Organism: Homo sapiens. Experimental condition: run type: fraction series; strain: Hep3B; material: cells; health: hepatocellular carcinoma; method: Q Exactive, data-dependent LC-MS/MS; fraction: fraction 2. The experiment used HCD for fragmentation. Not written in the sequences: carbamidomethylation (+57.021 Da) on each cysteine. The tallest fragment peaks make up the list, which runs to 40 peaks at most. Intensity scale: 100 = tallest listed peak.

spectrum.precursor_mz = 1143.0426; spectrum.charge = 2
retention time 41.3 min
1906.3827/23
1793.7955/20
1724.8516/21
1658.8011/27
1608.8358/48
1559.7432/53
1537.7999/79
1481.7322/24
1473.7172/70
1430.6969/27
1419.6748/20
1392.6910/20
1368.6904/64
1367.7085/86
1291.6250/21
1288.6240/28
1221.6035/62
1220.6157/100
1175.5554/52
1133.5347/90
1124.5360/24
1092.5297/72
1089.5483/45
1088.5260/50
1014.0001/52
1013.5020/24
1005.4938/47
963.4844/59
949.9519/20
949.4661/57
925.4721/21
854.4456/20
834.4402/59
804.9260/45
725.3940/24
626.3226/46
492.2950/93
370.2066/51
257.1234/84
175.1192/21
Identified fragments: 1220.6157 is y11, 492.2950 is y4, 1133.5347 is precursor-H2O²⁺, 1367.7085 is y12, 1537.7999 is y14, 1092.5297 is y10, 834.4402 is y8, 963.4844 is y9, 949.4661 is y18²⁺, 1014.0001 is y19²⁺ isotope, 1608.8358 is y15, 804.9260 is y15²⁺, 1013.5020 is y19²⁺, 175.1192 is y1
Top candidate: EEQSSDAGLFKEEGGLDFLGR selected as M+1
Certainty: fairly confident
Elemental formula: C98H150N26O37
Monoisotopic mass: 2283.0655 Da
Matched intensity: 48%
Species: Homo sapiens
Measured neutral mass: 2284.071 Da (M+1 peak)